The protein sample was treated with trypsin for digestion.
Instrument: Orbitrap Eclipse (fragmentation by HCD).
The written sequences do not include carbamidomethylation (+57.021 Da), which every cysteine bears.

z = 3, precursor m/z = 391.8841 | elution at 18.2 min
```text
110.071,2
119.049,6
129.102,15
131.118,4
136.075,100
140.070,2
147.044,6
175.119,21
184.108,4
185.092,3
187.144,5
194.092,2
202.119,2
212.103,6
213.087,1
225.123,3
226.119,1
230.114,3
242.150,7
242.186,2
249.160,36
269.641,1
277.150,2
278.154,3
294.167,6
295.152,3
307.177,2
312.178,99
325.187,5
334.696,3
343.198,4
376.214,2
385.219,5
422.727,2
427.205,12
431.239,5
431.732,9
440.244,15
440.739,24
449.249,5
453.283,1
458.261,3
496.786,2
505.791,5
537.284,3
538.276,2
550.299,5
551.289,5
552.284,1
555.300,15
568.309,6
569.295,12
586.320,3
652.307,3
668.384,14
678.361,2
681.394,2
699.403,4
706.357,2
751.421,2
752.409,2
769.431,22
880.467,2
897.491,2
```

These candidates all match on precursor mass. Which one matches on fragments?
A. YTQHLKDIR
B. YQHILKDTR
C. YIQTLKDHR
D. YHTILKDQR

Candidate C.

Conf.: 99%
Peak annotations:
175.119  y1
312.178  y2
427.205  y3
555.300  y4
278.154  y4²⁺
668.384  y5
334.696  y5²⁺
769.431  y6
385.219  y6²⁺
897.491  y7
449.249  y7²⁺
505.791  y8²⁺
431.732  b7²⁺
294.167  y2-H2O
295.152  y2-NH3
537.284  y4-H2O
538.276  y4-NH3
269.641  y4-NH3²⁺
751.421  y6-H2O
752.409  y6-NH3
376.214  y6-H2O²⁺
880.467  y7-NH3
440.244  y7-H2O²⁺
440.739  y7-NH3²⁺
496.786  y8-H2O²⁺
249.160  a2
202.119  QT-CO internal
212.103  QT-H2O internal
230.114  QT internal
242.150  IQ internal
242.186  LK internal
325.187  IQT-H2O internal
343.198  IQT internal
458.261  TLKD internal
110.071  Imm-H
136.075  Imm-Y